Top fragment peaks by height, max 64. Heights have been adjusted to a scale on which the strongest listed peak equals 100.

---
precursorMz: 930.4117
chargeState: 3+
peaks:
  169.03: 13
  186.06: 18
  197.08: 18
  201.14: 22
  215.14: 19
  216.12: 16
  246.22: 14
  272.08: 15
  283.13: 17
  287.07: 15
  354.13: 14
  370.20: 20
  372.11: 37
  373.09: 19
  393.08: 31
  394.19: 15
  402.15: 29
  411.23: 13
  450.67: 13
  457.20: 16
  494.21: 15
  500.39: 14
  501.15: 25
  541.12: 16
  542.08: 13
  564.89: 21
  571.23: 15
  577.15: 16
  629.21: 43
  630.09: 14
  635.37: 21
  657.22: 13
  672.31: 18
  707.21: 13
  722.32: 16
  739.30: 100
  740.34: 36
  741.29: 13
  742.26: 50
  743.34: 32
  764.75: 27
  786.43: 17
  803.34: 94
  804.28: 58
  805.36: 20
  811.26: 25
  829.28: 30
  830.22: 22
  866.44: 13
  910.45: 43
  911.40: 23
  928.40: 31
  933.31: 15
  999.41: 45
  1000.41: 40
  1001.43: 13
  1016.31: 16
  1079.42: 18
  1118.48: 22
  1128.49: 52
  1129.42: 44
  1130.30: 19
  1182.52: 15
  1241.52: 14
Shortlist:
  AYHEQLSVAEIT[Phospho]NACFEPANQM[Oxidation]VK, very strong, 99%
Formula: C117H182N31O42PS2; Matched intensity: 46%; Neutral mass: 2788.213 Da
Peaks accounted for:
mz,ion
246.22,y(2)
393.08,y(3)
197.08,y(3)++
635.37,y(5)
803.34,y(7)
402.15,y(7)++
1079.42,y(9)
1182.52,y(10)
372.11,b(3)
501.15,b(4)
629.21,b(5)
742.26,b(6)
829.28,b(7)
928.40,b(8)
999.41,b(9)
500.39,b(9)++
1128.49,b(10)
564.89,b(10)++
1241.52,b(11)
354.13,b(3)-H2O
811.26,b(7)-H2O
910.45,b(8)-H2O
630.09,b(5) isotope
1129.42,b(10) isotope

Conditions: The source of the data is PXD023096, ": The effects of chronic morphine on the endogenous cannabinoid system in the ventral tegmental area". The sample comes from Rattus norvegicus. The sample: strain: Sprague Dawley; material: ventral tegmental area tissue; extract: RIPA lysate, SDS-PAGE in-gel trypsin digest. Acquisition was done on Orbitrap Fusion Lumos. Low-resolution MS/MS; allow 0.5 m/z on fragment masses.